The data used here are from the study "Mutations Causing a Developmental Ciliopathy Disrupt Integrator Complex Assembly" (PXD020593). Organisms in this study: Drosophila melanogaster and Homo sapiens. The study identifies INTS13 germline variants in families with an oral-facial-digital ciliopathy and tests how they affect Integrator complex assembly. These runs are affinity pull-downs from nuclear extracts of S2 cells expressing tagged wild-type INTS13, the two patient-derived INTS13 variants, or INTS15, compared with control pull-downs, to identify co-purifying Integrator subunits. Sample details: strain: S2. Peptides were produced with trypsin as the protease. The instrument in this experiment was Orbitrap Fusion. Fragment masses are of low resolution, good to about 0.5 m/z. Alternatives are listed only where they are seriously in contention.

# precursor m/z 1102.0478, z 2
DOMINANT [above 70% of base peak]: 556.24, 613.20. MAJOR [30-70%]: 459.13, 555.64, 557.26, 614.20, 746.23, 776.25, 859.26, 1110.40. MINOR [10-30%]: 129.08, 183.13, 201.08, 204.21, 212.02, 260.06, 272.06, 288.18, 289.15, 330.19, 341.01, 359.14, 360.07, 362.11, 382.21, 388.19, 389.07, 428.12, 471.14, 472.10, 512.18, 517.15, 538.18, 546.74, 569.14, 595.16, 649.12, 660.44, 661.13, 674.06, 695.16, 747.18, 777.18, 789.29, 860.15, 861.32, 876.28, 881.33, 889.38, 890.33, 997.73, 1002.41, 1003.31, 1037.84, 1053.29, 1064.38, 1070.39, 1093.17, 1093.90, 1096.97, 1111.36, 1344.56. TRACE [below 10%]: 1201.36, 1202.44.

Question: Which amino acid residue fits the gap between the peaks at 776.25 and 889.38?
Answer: The difference is 113.13, which corresponds to leucine or isoleucine (L/I), residue mass 113.08.

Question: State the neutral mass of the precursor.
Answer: Applying (m/z − 1.00728) × 2 yields 2202.081 Da.

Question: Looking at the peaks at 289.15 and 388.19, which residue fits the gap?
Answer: Observed difference: 99.04. Matching residue: valine (V). Residue mass: 99.07.

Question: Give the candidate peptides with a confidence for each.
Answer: KC[Carbamidomethyl]VEGGDLPNMLLYGPPGTGK
Posterior probability: 0.99

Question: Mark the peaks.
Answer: 129.08 = y1-H2O | 272.06 = b2-NH3 | 289.15 = b2 | 360.07 = a3 | 362.11 = y4 | 388.19 = b3 | 459.13 = y5 | 517.15 = b4 | 538.18 = y6-H2O | 556.24 = y6 | 557.26 = y6 iso1 | 613.20 = y7 | 614.20 = y7 iso1 | 746.23 = b7 | 747.18 = b7 iso1 | 776.25 = y8 | 777.18 = y8 iso1 | 859.26 = b8 | 860.15 = b8 iso1 | 889.38 = y9 | 890.33 = y9 iso1 | 1002.41 = y10 | 1003.31 = y10 iso1 | 1037.84 = y20^2+ | 1053.29 = b10-NH3 | 1070.39 = b10 | 1093.17 = parent-H2O^2+ | 1201.36 = b11 | 1344.56 = y13

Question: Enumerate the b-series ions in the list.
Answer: b2, b3, b4, b7, b8, b10 and b11.

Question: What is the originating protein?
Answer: Replication factor C subunit 2 (Rfc37, Q9VX15, Drosophila melanogaster), residues 56 to 76.

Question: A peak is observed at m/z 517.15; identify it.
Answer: At m/z 517.15 the ion is b4, which denotes the first 4 residues (KCVE), charge 1+.